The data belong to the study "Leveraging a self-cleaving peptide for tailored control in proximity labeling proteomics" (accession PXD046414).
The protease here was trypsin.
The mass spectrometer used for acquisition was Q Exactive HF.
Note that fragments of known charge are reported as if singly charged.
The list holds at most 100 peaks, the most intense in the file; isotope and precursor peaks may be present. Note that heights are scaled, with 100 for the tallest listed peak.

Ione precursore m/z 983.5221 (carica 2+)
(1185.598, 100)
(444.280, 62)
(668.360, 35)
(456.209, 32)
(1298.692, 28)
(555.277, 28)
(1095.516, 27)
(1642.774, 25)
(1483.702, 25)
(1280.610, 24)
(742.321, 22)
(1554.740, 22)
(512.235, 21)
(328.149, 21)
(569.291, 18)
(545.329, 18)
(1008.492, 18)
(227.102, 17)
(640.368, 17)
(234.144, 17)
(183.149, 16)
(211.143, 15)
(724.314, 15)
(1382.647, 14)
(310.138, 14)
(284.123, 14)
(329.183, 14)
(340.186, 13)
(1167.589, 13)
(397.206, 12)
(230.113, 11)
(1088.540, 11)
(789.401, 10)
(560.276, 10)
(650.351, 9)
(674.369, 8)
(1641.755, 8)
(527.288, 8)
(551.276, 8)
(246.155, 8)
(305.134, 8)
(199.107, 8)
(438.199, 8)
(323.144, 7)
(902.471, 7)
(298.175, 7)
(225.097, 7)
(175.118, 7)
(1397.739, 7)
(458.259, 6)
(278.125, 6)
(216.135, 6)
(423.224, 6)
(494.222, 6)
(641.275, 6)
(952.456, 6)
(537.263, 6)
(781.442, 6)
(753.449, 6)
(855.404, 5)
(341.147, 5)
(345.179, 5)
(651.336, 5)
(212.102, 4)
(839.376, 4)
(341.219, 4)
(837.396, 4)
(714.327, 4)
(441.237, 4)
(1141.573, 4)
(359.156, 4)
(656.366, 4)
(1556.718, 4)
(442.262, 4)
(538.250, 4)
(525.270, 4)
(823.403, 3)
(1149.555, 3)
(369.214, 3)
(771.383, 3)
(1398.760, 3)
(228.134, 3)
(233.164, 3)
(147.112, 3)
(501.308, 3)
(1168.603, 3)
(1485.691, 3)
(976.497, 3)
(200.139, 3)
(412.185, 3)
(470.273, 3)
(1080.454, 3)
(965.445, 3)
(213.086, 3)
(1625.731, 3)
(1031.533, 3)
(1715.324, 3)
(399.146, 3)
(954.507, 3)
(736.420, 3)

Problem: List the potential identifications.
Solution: {"LPETQVLPGEIDETPLSK": "99%"}

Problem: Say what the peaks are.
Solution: {"147.112": "y1 +K", "234.144": "y2 +S", "444.280": "y4 +PL", "545.329": "y5 +T", "674.369": "y6 +E", "789.401": "y7 +D", "902.471": "y8 +I", "1031.533": "y9 +E", "1088.540": "y10 +G", "1185.598": "y11 +P", "1298.692": "y12 +L", "1397.739": "y13 +V", "211.143": "b2 +LP", "340.186": "b3 +E", "441.237": "b4 +T", "569.291": "b5 +Q", "668.360": "b6 +V", "781.442": "b7 +L", "216.135": "y2-18", "656.366": "y6-18", "771.383": "y7-18", "1167.589": "y11-18", "423.224": "b4-18", "551.276": "b5-18", "650.351": "b6-18", "651.336": "b6-17", "183.149": "a2", "640.368": "a6", "753.449": "a7", "199.107": "internal-TP", "200.139": "internal-QV-28", "212.102": "internal-TQ-18", "227.102": "internal-PE", "228.134": "internal-QV", "230.113": "internal-TQ", "284.123": "internal-PGE", "298.175": "internal-PLS", "310.138": "internal-PET-18", "328.149": "internal-PET", "329.183": "internal-TQV", "341.147": "internal-ETQ-18", "341.219": "internal-QVL", "359.156": "internal-ETQ", "397.206": "internal-LPGE", "442.262": "internal-TQVL", "456.209": "internal-PETQ", "512.235": "internal-PGEID", "555.277": "internal-PETQV", "641.275": "internal-PGEIDE"}